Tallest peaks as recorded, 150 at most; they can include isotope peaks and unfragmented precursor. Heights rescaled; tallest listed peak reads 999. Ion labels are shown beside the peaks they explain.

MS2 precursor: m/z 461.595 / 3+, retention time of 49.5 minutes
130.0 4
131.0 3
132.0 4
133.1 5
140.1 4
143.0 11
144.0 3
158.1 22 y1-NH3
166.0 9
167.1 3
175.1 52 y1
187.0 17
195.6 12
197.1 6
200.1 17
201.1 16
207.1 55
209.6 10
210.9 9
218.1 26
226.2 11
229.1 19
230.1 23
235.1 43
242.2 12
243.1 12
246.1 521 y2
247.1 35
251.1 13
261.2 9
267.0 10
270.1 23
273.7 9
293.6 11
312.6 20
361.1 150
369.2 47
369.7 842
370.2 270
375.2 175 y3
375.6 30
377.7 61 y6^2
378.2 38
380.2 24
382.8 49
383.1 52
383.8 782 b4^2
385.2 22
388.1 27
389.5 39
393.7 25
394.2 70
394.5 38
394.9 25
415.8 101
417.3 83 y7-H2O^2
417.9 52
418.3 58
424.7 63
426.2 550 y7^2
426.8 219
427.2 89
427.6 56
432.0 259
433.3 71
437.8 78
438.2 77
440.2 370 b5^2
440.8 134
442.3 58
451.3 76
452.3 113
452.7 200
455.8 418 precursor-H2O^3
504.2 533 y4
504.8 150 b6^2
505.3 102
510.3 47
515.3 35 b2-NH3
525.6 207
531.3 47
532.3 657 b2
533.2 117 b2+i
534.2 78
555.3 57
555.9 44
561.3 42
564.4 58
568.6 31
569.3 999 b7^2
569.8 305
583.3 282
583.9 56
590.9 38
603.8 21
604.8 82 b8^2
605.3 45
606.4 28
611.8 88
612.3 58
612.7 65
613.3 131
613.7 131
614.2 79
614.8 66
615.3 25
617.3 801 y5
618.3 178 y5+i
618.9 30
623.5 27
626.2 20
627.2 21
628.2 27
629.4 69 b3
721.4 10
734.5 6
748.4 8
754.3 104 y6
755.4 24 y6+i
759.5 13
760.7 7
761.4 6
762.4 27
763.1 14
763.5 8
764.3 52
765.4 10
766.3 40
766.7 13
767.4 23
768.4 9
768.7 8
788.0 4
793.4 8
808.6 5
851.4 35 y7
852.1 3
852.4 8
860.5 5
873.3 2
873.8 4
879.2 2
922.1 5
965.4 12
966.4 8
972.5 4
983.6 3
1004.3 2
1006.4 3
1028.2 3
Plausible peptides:
  (+304.21)-LNPHLEEAR (99%)
Explained intensity: 51%; Backbone bonds with an ion: 7 of 8; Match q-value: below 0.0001; Source protein: Terpene synthase (KY5_6300, A0A291QID3); Taxon: Streptomyces formicae

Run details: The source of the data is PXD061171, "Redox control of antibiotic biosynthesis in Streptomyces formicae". The sample was taken from Streptomyces formicae. Sample conditions: material: whole-cell biomass; medium: SFM agar; time: 5 days growth. The protease here was trypsin. The fragmentation method was CID, and the measurements were made on Orbitrap Eclipse. Fragment masses are of low resolution, good to about 0.5 m/z.